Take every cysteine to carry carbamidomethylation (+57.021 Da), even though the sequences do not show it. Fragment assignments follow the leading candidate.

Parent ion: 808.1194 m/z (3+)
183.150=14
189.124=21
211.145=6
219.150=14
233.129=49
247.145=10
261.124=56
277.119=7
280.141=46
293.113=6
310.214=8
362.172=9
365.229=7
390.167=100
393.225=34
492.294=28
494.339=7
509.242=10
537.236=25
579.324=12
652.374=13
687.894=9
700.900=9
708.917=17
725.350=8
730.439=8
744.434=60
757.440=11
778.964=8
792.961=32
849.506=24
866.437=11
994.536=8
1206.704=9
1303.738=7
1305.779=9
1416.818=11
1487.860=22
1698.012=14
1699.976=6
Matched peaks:
189.124: y2
725.350: y6
778.964: y14++
280.141: b3
393.225: b4
492.294: b5
579.324: b6
866.437: b9
994.536: b10
1303.738: b13
652.374: b13++
1416.818: b14
708.917: b14++
1487.860: b15
744.434: b15++
792.961: b16++
1698.012: b17
849.506: b17++
365.229: a4
183.150: PI-CO internal
211.145: PI internal
219.150: FV-CO internal
233.129: PY-CO internal
247.145: FV internal
261.124: PY internal
277.119: EF internal
293.113: YE internal
310.214: PVL internal
390.167: PYE internal
494.339: PVLLA internal
537.236: PYEF internal
Peptide call: AAHIVSGTEKPVLLAPIPYEFVA (99%)
Elemental formula: C115H180N26O31; Source protein: Large ribosomal subunit protein eL21 (RpL21, Q5UAR8); Protein positions: 137-159

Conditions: Sample origin: Bombyx mori. Digestion protease: trypsin. Data were collected with HCD fragmentation on Orbitrap Exploris 480.